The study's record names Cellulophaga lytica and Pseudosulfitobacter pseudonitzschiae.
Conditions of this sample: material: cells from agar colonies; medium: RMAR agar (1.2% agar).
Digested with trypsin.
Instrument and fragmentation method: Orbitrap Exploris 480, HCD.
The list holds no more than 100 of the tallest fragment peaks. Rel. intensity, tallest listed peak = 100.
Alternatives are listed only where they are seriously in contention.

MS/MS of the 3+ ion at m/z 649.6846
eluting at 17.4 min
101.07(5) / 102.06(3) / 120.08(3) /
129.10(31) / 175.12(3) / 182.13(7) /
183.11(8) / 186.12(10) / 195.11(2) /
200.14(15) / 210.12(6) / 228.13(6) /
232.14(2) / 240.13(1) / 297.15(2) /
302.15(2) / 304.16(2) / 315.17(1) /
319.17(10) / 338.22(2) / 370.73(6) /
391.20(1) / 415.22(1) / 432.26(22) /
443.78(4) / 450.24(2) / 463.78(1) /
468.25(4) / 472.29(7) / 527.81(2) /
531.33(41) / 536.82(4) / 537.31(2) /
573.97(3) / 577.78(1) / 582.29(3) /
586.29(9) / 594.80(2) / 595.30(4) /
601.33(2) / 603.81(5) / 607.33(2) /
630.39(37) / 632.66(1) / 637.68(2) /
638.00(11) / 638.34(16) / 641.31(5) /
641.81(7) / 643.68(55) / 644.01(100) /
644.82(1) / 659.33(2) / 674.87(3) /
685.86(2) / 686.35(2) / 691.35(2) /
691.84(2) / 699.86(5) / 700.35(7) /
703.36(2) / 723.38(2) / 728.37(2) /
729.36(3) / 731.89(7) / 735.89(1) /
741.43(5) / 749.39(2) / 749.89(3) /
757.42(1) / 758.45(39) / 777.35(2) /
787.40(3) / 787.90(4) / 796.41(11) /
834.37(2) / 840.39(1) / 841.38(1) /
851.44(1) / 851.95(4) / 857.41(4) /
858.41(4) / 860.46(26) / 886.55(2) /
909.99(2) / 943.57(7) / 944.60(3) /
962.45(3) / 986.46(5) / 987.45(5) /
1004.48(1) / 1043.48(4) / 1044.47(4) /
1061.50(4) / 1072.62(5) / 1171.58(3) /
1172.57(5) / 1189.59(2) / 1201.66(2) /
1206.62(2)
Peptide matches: {"QVKENFEEGKQVVISGR": "99%"}
PTMs: none | Monoisotopic mass: 1946.0221 Da | Precursor error: +5.0 ppm | Matched intensity: 80% | Bond coverage: 16 of 16 | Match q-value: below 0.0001 | From protein: Lysine--tRNA ligase (lysS, F0RBA9) | Protein positions: 38-54 | Protein's organism: Cellulophaga lytica | Neutral mass: 1946.032 Da | Residues whose order the peaks leave open: none
Peak assignments: a1 101.07, Imm-E 102.06, Imm-F 120.08, y1 175.12, internal-GK 186.12, a2 200.14, b2-18 210.12, b2 228.13, y2 232.14, internal-EGK-18 297.15, y3-17 302.15, internal-EGK 315.17, y3 319.17, b3-18 338.22, y7-18^2 370.73, y4 432.26, y8^2 443.78, y9-17^2 463.78, b4-17 468.25, y9^2 472.29, y10-18^2 527.81, y5 531.33, y10^2 536.82, y15^3 573.97, b5-17 582.29, b10-18^2 586.29, b10^2 595.30, y11^2 601.33, y6 630.39, p-18^3 643.68, p-17^3 644.01, b11^2 659.33, y12^2 674.87, b12-18^2 699.86, b12-17^2 700.35, y13-17^2 723.38, b6-18 728.37, b6-17 729.36, y13^2 731.89, y7-17 741.43, b13-18^2 749.39, b13-17^2 749.89, y7 758.45, y14-18^2 787.40, y14-17^2 787.90, y14^2 796.41, y15-17^2 851.95, b7-18 857.41, b7-17 858.41, y15^2 860.46, y8 886.55, y16^2 909.99, y9 943.57, b8-18 986.46, b8-17 987.45, b9-18 1043.48, b9-17 1044.47, b9 1061.50, y10 1072.62, b10-18 1171.58, b10-17 1172.57, b10 1189.59, y11 1201.66